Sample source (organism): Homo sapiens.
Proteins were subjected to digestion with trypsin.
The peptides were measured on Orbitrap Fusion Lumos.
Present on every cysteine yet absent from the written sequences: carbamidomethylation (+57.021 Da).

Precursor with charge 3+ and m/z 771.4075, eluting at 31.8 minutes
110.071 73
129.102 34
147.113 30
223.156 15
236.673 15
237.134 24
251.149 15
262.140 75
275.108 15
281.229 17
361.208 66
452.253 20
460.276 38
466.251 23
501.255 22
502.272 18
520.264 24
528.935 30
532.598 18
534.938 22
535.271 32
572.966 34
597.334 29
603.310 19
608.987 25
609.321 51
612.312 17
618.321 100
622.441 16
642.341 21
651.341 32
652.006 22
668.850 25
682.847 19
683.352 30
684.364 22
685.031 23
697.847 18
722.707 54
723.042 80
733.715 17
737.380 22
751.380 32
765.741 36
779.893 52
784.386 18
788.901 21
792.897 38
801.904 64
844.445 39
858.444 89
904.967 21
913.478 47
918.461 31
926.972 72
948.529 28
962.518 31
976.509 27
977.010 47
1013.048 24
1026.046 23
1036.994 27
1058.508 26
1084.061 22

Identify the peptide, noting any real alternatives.
- RRNYMPLAFSQHTIHVVDK (0.99)

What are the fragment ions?
  858.444 b14^2+
  262.140 y2
  110.071 immonium H
  926.972 b15^2+
  361.208 y3
  801.904 b13^2+
  977.010 b16^2+ isotope
  913.478 b7-H2O
  792.897 b13-H2O^2+
  460.276 y4
  765.741 p-NH3^3+
  129.102 y1-H2O
  751.380 b12^2+
  918.461 b15-NH3^2+
  147.113 y1
  683.352 b11^2+ isotope
  597.334 y5
  948.529 y8
  976.509 b16^2+
  466.251 b7^2+
  1026.046 b17^2+
  682.847 b11^2+

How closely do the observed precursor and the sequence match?
With a calculated m/z of 771.4075, the error comes to -0.1 ppm.